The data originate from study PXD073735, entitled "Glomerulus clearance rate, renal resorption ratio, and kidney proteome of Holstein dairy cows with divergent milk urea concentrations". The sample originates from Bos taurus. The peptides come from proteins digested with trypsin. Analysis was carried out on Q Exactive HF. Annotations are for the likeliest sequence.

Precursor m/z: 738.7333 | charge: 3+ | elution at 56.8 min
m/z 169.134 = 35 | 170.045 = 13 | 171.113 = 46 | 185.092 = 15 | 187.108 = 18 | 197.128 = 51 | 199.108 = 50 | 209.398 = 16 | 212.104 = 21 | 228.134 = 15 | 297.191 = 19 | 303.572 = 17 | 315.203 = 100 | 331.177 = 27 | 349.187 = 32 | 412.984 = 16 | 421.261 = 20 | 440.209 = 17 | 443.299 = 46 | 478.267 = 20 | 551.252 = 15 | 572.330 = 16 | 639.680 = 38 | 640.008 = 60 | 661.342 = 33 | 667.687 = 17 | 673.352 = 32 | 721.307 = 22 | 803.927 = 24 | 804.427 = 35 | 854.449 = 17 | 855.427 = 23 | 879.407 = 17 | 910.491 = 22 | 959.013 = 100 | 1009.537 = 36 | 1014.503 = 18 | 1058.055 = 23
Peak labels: 315.20 [y3] | 443.30 [y4] | 572.33 [y5] | 421.26 [y7++] | 661.34 [y11++] | 803.93 [y14++] | 910.49 [y16++] | 959.01 [y17++] | 1009.54 [y18++] | 1058.06 [y19++] | 197.13 [b2] | 297.19 [y3-H2O] | 169.13 [a2] | 171.11 [internal PT-CO] | 187.11 [internal VS] | 199.11 [internal PT] | 212.10 [internal PN] | 804.43 [y14++ isotope]
Sequence: VPTPNVSVVDLTC[Trioxidation]RLEKPAK 80%; else something else 20%